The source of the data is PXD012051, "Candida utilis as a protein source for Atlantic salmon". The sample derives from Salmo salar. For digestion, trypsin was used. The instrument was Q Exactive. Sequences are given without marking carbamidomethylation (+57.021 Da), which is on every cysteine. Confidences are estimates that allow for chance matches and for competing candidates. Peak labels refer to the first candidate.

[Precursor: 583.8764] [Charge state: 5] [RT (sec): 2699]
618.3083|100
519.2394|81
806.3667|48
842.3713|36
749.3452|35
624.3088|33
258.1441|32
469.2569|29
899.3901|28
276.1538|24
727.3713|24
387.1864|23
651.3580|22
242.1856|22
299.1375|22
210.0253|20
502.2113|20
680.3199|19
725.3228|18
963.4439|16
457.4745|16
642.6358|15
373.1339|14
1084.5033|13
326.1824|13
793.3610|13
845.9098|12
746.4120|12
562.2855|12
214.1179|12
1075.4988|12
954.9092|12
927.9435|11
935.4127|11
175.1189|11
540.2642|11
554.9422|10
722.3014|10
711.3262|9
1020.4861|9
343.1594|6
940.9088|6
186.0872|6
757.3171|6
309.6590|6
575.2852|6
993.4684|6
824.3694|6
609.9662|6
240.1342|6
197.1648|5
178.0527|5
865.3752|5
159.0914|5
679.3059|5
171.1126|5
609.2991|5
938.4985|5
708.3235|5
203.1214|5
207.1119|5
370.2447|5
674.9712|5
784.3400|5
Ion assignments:
276.1538 → y2 +EK
519.2394 → y4 +NE
618.3083 → y5 +V
309.6590 → y5 2+
749.3452 → y6 +M
806.3667 → y7 +G
242.1856 → b2 +LK
845.9098 → b15 2+
680.3199 → b18 3+ +YAN
258.1441 → y2-H2O
387.1864 → y3-H2O
502.2113 → y4-NH3
1075.4988 → b20-NH3 2+
171.1126 → int(GL)
186.0872 → int(AN)
214.1179 → int(VN)
343.1594 → int(VNE)
370.2447 → int(KGLA)
373.1339 → int(NEE)
159.0914 → W immonium
Sequence: LKGLATEGKDHCHGWYANAGMVNEEK
Confidence: 0.90
PTMs: only the fixed ones
Chemical formula: C125H191N37O40S2
Monoisotopic mass: 2914.3490 Da
Explained intensity: 48%
Organism: Salmo salar
Precursor neutral mass: 2914.346 Da
Order taken from the database: L1-K2, G3-W15, Y16-N18, N23-E24, E25-K26